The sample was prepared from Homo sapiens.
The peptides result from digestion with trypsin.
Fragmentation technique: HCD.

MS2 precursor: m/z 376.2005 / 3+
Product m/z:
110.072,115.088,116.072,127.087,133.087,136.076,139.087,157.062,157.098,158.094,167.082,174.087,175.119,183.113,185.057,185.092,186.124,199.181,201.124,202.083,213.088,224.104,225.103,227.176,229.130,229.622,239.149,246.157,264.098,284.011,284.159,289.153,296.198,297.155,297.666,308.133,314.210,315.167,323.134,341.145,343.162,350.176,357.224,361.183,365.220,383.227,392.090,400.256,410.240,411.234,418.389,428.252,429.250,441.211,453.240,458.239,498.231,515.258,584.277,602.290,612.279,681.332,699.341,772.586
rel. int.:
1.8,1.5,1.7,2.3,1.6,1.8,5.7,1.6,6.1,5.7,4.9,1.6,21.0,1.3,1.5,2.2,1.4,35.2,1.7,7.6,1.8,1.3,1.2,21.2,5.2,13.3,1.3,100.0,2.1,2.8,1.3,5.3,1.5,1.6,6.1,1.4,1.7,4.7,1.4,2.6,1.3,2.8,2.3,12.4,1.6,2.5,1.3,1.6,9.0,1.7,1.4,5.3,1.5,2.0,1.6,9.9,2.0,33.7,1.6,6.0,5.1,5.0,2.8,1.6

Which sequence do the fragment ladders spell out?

Neutral mass 1125.580 Da (precursor m/z 376.2005, 3+).

From a start of water plus a proton (19.018), the y ions read from the C-terminal end:
y1 175.119: +156.101 = R
y2 246.157: +71.038 = A
y3 361.183: +115.026 = D
y4 458.239: +97.056 = P
y5 515.258: +57.019 = G
y6 602.290: +87.032 = S
y7 699.341: +97.051 = P
Step from the last y ion to MH+: 427.25 = a gap, not read here

With a proton (1.007) as the starting point, the b ladder from the N-terminus reads:
b2 227.176: +226.169 = maybe L/I + L/I
b3 314.210: +87.034 = S
b4 428.252: +114.042 = N

These steps get as far as <gap 226.169>SNPSGPDAR, leaving the gaps open.

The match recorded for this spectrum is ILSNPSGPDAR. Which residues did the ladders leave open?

The gap of 226.169 is IL, calculated 226.168.
Total: 1125.578 Da calculated, 1125.580 Da from the precursor.

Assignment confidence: almost certain
Annotation: 157.098 int(PS-CO); 158.094 y1-NH3; 167.082 int(PS-H2O); 174.087 int(SN-CO); 175.119 y1; 183.113 int(LS-H2O); 185.092 int(PS); 199.181 a2; 201.124 int(LS); 202.083 int(SN); 213.088 int(PD); 227.176 b2; 229.130 y2-NH3; 229.622 y4²⁺; 246.157 y2; 296.198 b3-H2O; 297.155 int(LSN-H2O); 314.210 b3; 315.167 int(LSN); 341.145 int(GPDA); 350.176 y7²⁺; 361.183 y3; 400.256 a4; 410.240 b4-H2O; 428.252 b4; 441.211 y4-NH3; 458.239 y4; 498.231 y5-NH3; 515.258 y5; 584.277 y6-H2O; 602.290 y6; 681.332 y7-H2O; 699.341 y7